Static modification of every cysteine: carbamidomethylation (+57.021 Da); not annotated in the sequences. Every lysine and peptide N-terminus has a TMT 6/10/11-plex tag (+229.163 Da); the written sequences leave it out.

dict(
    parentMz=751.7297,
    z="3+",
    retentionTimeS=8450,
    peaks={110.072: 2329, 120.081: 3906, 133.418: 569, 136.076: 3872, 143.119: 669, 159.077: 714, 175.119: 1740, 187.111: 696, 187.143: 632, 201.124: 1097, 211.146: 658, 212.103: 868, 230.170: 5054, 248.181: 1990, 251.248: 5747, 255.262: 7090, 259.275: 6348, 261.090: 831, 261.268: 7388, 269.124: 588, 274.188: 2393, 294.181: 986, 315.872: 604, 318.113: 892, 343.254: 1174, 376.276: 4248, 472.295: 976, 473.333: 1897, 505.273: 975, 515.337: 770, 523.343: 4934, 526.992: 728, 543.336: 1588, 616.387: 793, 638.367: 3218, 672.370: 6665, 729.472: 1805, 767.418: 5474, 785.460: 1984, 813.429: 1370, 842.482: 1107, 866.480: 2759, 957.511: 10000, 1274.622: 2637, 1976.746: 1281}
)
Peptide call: LEAELGN[Deamidated]MQ[Deamidated]GLVEDFK
How sure: secure, 98%
Also possible: n/a
Share of listed intensity explained: 51% | Bonds covered: 13 of 15 | Precursor neutral mass: 2252.167 Da | Stretches of unproven order: M8-G10
Ion assignments:
mz,ion
376.28,y1
523.34,y2
638.37,y3
767.42,y4
866.48,y5
343.25,b1
472.30,b2
543.34,b3
672.37,b4
785.46,b5
842.48,b6
957.51,b7
1274.62,b10
515.34,a3
261.09,int(MQ[Deamidated])
318.11,int(MQ[Deamidated]G)
120.08,imm F
230.17,tag ion

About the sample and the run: The sample material stems from Mus musculus. Sample conditions: material: small intestinal organoids. Peptides were generated by digestion with trypsin. Instrument | Orbitrap Exploris 480.